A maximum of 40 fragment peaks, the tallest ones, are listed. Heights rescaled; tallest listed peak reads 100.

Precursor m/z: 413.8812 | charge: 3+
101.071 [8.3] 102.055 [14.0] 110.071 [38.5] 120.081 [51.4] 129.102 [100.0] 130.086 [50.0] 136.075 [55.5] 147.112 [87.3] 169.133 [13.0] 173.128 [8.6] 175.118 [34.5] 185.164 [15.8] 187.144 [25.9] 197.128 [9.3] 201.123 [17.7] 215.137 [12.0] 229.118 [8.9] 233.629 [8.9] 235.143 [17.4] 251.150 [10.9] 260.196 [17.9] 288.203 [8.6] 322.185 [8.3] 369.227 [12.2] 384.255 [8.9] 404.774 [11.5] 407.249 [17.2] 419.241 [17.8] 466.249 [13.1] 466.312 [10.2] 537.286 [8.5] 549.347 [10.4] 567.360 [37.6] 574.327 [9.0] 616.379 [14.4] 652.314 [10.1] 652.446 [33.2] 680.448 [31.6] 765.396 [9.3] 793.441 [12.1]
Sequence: LDAM(+15.99)LEEFKK, probability 90%
Mods: oxidation on M4; Calculated monoisotopic mass: 1238.6217 Da; Precursor mass error: +0.1 ppm; Explained intensity: 38%; Backbone bonds with an ion: 3 of 9; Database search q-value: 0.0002; Neutral mass: 1238.622 Da; Residues the ladder does not order: L1-D2, A3-M4, L5-K9
What each peak is:
ion	m/z
imm E	102.055
imm F	120.081
y1-18	129.102
y1-17	130.086
y1	147.112
a2	201.123
b2	229.118
y6	793.441

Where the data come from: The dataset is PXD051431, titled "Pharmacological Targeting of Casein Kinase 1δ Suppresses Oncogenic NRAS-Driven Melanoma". The specimen is from Homo sapiens. Sample conditions: material: cells; treatment: bait: FLAG-S-USP46; extract: tandem affinity purification (anti-FLAG then S-protein). Cleaved with trypsin. Run on Q Exactive, fragmented with HCD.